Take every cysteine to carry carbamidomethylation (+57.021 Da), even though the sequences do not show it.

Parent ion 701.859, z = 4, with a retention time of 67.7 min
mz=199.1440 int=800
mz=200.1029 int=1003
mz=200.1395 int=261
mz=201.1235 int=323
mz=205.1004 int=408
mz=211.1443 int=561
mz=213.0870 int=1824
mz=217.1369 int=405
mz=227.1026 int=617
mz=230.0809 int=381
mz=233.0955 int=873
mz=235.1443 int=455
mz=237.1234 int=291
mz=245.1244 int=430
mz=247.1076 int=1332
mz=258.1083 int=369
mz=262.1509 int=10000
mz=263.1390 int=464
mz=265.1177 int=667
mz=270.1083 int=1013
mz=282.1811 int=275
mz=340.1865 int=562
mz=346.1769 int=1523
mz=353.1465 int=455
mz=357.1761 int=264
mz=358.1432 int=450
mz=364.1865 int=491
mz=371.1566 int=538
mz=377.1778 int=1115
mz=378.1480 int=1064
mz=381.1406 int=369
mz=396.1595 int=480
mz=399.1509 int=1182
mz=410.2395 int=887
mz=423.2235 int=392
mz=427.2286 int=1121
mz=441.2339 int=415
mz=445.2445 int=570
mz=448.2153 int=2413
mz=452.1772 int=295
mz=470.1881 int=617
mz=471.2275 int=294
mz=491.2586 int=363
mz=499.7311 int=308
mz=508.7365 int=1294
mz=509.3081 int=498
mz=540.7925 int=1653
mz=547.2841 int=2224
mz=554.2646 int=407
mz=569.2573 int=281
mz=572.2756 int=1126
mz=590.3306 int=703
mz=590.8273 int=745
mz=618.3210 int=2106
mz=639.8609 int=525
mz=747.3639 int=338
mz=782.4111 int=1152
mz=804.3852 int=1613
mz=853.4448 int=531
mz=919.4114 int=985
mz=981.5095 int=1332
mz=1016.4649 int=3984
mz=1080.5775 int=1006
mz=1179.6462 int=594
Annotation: 262.1509 (y2), 377.1778 (y3), 448.2153 (y4), 547.2841 (y5), 618.3210 (y6), 747.3639 (y7), 804.3852 (y8), 919.4114 (y9), 1016.4649 (y10), 508.7365 (y10++), 358.1432 (b3), 471.2275 (b4), 572.2756 (b5), 245.1244 (y2-NH3), 499.7311 (y10-H2O++), 554.2646 (b5-H2O), 199.1440 (VV internal), 200.1029 (AQ internal), 201.1235 (TV internal), 211.1443 (LP internal), 213.0870 (PD internal), 227.1026 (PE internal), 235.1443 (VY-CO internal), 237.1234 (YT-CO internal), 247.1076 (YT-H2O internal), 258.1083 (GEA internal), 263.1390 (VY internal), 265.1177 (YT internal), 270.1083 (PDG internal), 340.1865 (PEL internal), 346.1769 (TPF internal), 357.1761 (GEAV internal), 364.1865 (VYT internal), 399.1509 (PDGE internal), 441.2339 (PELT internal), 470.1881 (PDGEA internal), 569.2573 (PDGEAV internal)
Candidate peptides:
#1 MPELTPFAQVVVYTVLPDGEAVADSR	high, 90%
Mods: none
Theoretical neutral mass: 2803.4102 Da
Bonds covered: 12 of 25
Neutral mass: 2803.407 Da

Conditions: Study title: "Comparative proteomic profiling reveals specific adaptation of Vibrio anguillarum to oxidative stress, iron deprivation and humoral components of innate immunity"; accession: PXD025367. The sample: organism: Vibrio anguillarum. Enzyme: trypsin. The measurements used Q Exactive as the mass spectrometer and HCD for fragmentation.